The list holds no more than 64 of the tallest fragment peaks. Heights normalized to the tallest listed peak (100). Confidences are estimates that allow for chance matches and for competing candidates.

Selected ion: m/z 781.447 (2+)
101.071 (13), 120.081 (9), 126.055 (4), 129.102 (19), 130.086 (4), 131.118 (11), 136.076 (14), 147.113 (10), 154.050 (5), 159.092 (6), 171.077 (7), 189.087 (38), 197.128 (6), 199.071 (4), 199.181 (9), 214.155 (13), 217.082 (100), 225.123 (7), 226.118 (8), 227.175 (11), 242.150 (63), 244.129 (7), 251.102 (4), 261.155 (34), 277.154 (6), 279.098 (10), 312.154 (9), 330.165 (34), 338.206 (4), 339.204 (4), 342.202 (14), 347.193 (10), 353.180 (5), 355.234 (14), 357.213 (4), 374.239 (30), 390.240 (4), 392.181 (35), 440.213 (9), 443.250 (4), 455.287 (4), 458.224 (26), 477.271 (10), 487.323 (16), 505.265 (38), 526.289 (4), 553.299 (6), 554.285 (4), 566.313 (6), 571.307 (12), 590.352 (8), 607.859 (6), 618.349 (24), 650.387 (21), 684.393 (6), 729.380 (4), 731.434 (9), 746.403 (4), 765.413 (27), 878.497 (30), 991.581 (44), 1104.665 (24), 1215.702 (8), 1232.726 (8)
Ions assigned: 217.082 b2; 242.150 int(IQ); 991.581 y8; 189.087 a2; 505.265 int(LIDY); 392.181 int(IDY); 330.165 b3; 261.155 y2; 374.239 y3; 878.497 y7; 765.413 y6; 458.224 b4; 1104.665 y9; 650.387 y5; 129.102 y1-H2O; 487.323 y4; 355.234 int(IQI); 136.076 imm(Y); 342.202 int(LID); 101.071 imm(Q); 214.155 int(IQ-CO); 571.307 b5; 227.175 int(IL); 147.113 y1; 279.098 int(DY); 312.154 b3-H2O; 440.213 b4-H2O; 199.181 int(IL-CO); 1232.726 y10; 1215.702 y10-NH3; 244.129 y2-NH3; 277.154 int(YL); 553.299 b5-H2O; 607.859 y10-H2O^2; 684.393 b6; 199.071 b2-H2O; 455.287 int(ILID); 130.086 y1-NH3; 357.213 y3-NH3; 390.240 int(YLL); 251.102 int(DY-CO); 554.285 b5-NH3
Best match: SEIQILIDYLLNK
Reliability: 99%
Also possible: none close
Formula: C72H120N16O22 | Share of listed intensity explained: 83% | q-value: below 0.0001 | Taxon: Drosophila melanogaster | Precursor neutral mass: 1560.879 Da

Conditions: Taxonomy: Drosophila melanogaster. The protease here was trypsin. The mass spectrometer used was Q Exactive, with HCD as the fragmentation method.